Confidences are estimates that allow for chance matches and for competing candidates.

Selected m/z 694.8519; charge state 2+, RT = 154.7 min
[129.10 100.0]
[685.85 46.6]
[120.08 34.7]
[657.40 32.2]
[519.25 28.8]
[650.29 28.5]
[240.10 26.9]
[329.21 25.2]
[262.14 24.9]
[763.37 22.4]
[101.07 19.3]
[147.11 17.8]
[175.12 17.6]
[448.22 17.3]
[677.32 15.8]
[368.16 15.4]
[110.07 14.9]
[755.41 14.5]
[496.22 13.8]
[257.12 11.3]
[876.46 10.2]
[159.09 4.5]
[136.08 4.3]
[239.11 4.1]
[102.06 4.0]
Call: QQQQLLMAWDK
Match probability: 99%
Formula: C61H97N17O18S
Calculated mass: 1387.6918 Da
Mass error: -1.9 ppm
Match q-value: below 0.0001
Neutral mass: 1387.689 Da
Peaks accounted for: a1 = 101.07, y1-H2O = 129.10, y1 = 147.11, Imm-W = 159.09, b2-H2O = 239.11, b2-NH3 = 240.10, b2 = 257.12, y2 = 262.14, b3-NH3 = 368.16, y3 = 448.22, b4-NH3 = 496.22, y4 = 519.25, y5 = 650.29, prec-H2O²⁺ = 685.85, y6 = 763.37, y7 = 876.46

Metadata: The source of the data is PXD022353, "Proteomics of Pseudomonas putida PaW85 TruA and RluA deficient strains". The material is from Pseudomonas putida KT2440. Sample details: strain: PaW85 (KT2440 isogenic); material: whole cells; genotype: rluA deletion; medium: M9 glucose + casamino acids; time: mid-log phase. The protease used was trypsin. The instrument was LTQ Orbitrap XL.